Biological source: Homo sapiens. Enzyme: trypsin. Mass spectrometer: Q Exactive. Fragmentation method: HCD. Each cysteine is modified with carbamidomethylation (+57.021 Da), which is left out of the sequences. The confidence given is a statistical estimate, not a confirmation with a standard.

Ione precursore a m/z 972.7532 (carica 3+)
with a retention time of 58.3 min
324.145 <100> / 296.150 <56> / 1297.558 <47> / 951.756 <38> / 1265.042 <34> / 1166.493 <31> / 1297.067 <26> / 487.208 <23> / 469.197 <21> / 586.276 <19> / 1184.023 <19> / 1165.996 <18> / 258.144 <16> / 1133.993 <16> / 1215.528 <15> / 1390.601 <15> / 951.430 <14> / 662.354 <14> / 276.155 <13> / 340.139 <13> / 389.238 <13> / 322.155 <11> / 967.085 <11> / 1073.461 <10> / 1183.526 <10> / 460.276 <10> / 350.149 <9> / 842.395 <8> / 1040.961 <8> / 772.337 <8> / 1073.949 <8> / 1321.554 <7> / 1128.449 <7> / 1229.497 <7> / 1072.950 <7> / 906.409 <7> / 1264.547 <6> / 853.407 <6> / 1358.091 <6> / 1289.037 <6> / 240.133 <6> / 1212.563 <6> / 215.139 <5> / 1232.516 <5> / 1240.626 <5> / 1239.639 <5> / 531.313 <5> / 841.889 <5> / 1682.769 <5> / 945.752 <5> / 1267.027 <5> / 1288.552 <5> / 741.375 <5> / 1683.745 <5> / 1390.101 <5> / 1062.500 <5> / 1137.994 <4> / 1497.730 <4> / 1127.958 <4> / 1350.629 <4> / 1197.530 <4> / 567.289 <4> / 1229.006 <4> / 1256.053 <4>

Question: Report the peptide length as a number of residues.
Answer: Residues: 25.

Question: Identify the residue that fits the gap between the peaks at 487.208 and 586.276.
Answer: Delta = 99.068; match: valine (V) (residue mass 99.068).

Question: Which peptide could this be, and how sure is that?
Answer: HWYVGEGM[+15.9949]EEGEFSEAREDMAALEK
Confidence: high

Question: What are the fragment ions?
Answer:
276.155 → y2
389.238 → y3
460.276 → y4
531.313 → y5
662.354 → y6
906.409 → y8
567.289 → y10^2
1682.769 → y15
841.889 → y15^2
1072.950 → y19^2
1165.996 → y21^2
1215.528 → y22^2
1297.067 → y23^2
1390.101 → y24^2
324.145 → b2
487.208 → b3
586.276 → b4
322.155 → b5^2
772.337 → b6
1127.958 → b19^2
1229.006 → b21^2
258.144 → y2-H2O
1040.961 → y19-CH4SO^2
1133.993 → y21-CH4SO^2
1183.526 → y22-CH4SO^2
1288.552 → y23-NH3^2
1358.091 → y24-CH4SO^2
469.197 → b3-H2O
296.150 → a2
967.085 → precursor-NH3^3
350.149 → int(WY)
842.395 → y15^2 iso1
1166.493 → y21^2 iso1
1184.023 → y22-CH4SO^2 iso1
1297.558 → y23^2 iso1
1390.601 → y24^2 iso1

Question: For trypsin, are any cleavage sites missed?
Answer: 1 altogether: after R17.

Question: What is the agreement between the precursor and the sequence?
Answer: Theoretical m/z 972.7532; mass error 0.0 ppm.

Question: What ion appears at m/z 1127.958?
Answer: The signal at m/z 1127.958 is annotated b19^2: the first 19 residues (HWYVGEGMEEGEFSEARED), charge 2+.

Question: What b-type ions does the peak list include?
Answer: b2, b3, b4, b5, b6, b19 and b21.